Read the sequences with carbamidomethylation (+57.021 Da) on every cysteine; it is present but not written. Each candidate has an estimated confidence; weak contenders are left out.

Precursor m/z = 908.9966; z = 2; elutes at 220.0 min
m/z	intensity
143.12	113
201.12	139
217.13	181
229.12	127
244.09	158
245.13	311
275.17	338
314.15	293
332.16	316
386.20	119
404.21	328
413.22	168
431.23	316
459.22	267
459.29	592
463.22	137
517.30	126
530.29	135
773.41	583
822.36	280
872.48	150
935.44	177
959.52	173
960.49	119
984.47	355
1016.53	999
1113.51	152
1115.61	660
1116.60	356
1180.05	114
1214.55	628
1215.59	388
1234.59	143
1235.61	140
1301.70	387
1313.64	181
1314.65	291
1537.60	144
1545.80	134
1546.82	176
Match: ASIPFSVVGSNQLIEAKG [very strong]
Mods: none
Molecular formula: C81H133N21O26
Theoretical neutral mass: 1815.9731 Da
Precursor error: +3.1 ppm
Explained intensity: 46%
Bond coverage: 9 of 17
Protein match: Septin-2 (SEPTIN2, Q15019)
Residues: 233-250
Annotation:
- y3, 275.17
- int. PFS-H2O, 314.15
- int. PFS, 332.16
- y4-H2O, 386.20
- y4, 404.21
- int. PFSV, 431.23
- y5, 517.30
- int. PFSVV, 530.29
- y15++, 773.41
- y8, 872.48
- y9, 959.52
- y10, 1016.53
- y11, 1115.61
- y13, 1301.70
- y15, 1545.80

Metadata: The sample is from Homo sapiens. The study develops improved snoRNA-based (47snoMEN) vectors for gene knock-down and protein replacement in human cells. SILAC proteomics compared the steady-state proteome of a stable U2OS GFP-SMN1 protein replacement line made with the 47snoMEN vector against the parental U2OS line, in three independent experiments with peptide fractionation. Sample details: strain: U2OS; material: whole cell lysate; method: SILAC (light vs heavy arginine), Q Exactive Top10 DDA. Fragmented by HCD.